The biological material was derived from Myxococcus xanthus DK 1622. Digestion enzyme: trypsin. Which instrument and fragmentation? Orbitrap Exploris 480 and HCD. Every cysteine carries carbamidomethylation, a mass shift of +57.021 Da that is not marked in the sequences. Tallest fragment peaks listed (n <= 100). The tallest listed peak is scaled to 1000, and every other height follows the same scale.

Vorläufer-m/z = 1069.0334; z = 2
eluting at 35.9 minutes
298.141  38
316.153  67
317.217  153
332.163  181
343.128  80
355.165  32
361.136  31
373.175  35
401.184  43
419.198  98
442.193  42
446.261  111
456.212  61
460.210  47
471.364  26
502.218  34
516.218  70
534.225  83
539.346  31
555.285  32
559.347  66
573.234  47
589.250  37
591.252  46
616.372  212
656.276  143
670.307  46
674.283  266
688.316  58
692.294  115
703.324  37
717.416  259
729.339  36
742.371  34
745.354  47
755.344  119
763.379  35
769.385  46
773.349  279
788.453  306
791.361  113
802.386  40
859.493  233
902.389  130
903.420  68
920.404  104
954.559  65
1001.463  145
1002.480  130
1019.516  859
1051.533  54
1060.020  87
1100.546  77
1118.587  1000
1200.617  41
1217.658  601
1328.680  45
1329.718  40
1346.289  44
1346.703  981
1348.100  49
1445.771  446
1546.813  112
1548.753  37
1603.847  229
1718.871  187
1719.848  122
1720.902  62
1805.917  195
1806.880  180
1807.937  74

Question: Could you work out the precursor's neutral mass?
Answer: Using (m/z − 1.00728) × 2, the mass is 2136.052 Da.

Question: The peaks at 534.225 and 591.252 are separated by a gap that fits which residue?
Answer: The residue mass of glycine (G) is 57.021, which matches the gap of 57.027.

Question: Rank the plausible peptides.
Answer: {"SMLSDGTVEVVCAATGLEGLK": "very high"}

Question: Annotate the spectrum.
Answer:
- LSD-H2O internal, 298.141
- LSD internal, 316.153
- y(3), 317.217
- b(3), 332.163
- SDGT internal, 361.136
- LSDG internal, 373.175
- b(4)-H2O, 401.184
- b(4), 419.198
- y(4), 446.261
- b(5)-H2O, 516.218
- b(5), 534.225
- y(5), 559.347
- b(6)-H2O, 573.234
- b(6), 591.252
- y(6), 616.372
- b(7)-H2O, 674.283
- b(7), 692.294
- y(7), 717.416
- b(8)-H2O, 773.349
- y(8), 788.453
- b(8), 791.361
- y(9), 859.493
- b(9)-H2O, 902.389
- b(9), 920.404
- b(10)-H2O, 1001.463
- y(10), 1019.516
- precursor-H2O^2, 1060.020
- b(11)-H2O, 1100.546
- y(11), 1118.587
- y(12)-NH3, 1200.617
- y(12), 1217.658
- y(13)-H2O, 1328.680
- y(13), 1346.703
- y(14), 1445.771
- y(15), 1546.813
- y(16), 1603.847
- y(17), 1718.871
- y(18), 1805.917